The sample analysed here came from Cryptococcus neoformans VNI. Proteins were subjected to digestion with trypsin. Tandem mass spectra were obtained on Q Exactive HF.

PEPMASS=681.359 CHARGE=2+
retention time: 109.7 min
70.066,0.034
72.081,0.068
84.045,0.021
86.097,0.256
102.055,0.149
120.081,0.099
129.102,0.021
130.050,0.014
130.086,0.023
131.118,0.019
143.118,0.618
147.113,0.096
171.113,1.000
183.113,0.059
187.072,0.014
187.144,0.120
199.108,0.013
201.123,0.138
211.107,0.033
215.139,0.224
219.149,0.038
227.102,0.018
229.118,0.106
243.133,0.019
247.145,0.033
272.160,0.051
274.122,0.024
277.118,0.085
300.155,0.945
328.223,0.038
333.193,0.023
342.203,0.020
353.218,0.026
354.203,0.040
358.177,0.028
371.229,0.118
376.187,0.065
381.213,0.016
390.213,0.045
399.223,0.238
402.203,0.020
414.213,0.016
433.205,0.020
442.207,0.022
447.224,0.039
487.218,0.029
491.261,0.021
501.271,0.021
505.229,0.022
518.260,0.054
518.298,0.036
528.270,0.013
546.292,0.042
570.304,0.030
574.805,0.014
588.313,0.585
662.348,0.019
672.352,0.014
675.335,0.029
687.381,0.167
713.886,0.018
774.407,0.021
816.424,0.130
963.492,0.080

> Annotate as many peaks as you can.
171.113 -> b2, 300.155 -> b3, 143.118 -> a2, 588.313 -> y5, 86.097 -> L/I immonium, 399.223 -> b4, 215.139 -> int(LE-CO), 687.381 -> y6, 102.055 -> E immonium, 201.123 -> int(EV-CO), 816.424 -> y7, 371.229 -> a4, 229.118 -> int(EV), 120.081 -> F immonium, 147.113 -> y1, 277.118 -> int(FE), 963.492 -> y8, 72.081 -> V immonium, 376.187 -> int(EVF), 272.160 -> a3, 390.213 -> y3, 546.292 -> b5, 219.149 -> int(VF-CO), 518.298 -> a5, 70.066 -> P immonium, 247.145 -> int(VF), 211.107 -> int(EV-H2O), 570.304 -> y5-H2O, 675.335 -> b6, 358.177 -> int(EVF-H2O), 333.193 -> y2, 130.086 -> y1-NH3, 442.207 -> int(PTGW), 505.229 -> int(EVFE), 84.045 -> E-H2O immonium, 774.407 -> b7, 491.261 -> y4, 129.102 -> y1-H2O, 342.203 -> int(LEV), 243.133 -> int(LE), 381.213 -> b4-H2O, 672.352 -> p-H2O++, 199.108 -> int(PT)

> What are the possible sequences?
GLEVFEVPTGWK
Probability: 99%
Next best: none found

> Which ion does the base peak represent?
The signal at m/z 171.113 is annotated b2: the first 2 residues (GL), charge 1+.

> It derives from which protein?
phosphoglucomutase (alpha-D-glucose-1,6-bisphosphate-dependent) (CNAG_06313, J9W313), residues 341 to 352.

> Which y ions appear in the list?
y1, y2, y3, y4, y5, y6, y7 and y8.

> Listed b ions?
b2, b3, b4, b5, b6 and b7.